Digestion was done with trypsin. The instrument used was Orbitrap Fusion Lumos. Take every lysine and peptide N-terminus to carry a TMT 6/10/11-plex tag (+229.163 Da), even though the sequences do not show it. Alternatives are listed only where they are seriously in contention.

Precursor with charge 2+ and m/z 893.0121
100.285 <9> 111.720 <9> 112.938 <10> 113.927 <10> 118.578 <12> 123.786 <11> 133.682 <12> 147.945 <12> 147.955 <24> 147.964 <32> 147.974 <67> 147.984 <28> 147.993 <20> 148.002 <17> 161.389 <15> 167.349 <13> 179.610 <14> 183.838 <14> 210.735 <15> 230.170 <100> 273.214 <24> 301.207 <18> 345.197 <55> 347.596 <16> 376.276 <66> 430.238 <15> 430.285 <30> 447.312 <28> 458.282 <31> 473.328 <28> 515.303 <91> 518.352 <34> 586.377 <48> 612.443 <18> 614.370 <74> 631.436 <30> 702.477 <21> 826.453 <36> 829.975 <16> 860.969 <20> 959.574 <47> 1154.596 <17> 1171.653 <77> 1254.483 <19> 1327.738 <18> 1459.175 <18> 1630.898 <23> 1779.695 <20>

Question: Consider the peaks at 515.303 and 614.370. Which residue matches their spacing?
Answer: With a residue mass of 99.068, valine (V) matches the gap of 99.067.

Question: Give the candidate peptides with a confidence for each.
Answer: DLGVPDGEAALAAK
Chance of being right: 99%

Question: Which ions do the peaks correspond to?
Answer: 376.28 = y1, 447.31 = y2, 518.35 = y3, 631.44 = y4, 702.48 = y5, 959.57 = y8, 1171.65 = y10, 1327.74 = y12, 345.20 = b1, 458.28 = b2, 515.30 = b3, 614.37 = b4, 826.45 = b6, 1154.60 = b10, 430.29 = a2, 586.38 = a4, 230.17 = cleaved tag